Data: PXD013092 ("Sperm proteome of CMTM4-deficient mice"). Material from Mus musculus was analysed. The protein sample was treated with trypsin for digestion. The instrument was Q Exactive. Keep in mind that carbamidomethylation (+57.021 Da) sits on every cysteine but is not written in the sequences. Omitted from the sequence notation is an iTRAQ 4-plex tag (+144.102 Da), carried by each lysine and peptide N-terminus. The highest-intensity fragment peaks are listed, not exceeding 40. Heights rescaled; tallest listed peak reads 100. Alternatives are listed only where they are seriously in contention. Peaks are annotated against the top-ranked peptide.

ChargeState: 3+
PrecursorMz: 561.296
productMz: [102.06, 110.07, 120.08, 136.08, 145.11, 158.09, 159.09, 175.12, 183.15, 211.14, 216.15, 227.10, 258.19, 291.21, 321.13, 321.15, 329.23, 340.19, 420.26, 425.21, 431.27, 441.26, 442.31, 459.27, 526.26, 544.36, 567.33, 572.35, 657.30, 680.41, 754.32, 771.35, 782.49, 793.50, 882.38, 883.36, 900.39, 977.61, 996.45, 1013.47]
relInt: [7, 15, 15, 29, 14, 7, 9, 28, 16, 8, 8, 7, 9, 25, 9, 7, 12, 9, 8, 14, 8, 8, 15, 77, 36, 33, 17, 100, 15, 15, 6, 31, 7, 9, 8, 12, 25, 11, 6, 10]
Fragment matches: 175.12 [y1]; 425.21 [y3]; 526.26 [y4]; 657.30 [y5]; 771.35 [y6]; 900.39 [y7]; 1013.47 [y8]; 258.19 [b1]; 459.27 [b3]; 572.35 [b4]; 782.49 [b6]; 158.09 [y1-NH3]; 321.15 [y2-NH3]; 754.32 [y6-NH3]; 882.38 [y7-H2O]; 883.36 [y7-NH3]; 996.45 [y8-NH3]; 441.26 [b3-H2O]; 431.27 [a3]; 544.36 [a4]; 183.15 [int. LP-CO]; 211.14 [int. LP]; 340.19 [int. PLE]; 102.06 [Imm-E]; 136.08 [Imm-Y]; 145.11 [intact tag]
Likeliest peptide: LSNLPLENMTSYR (prob. 99%)
Molecular formula: C70[13C]3H120N19[15N]O23S | Calculated mass: 1680.8627 Da | From protein: Predicted gene 15229 (Gm15229, A0ABJ3HNY8) | Position in protein: 199-211 | Protein's organism: Mus musculus | Precursor neutral mass: 1680.866 Da | Order not fixed by the main ion series: S2-N3, S11-Y12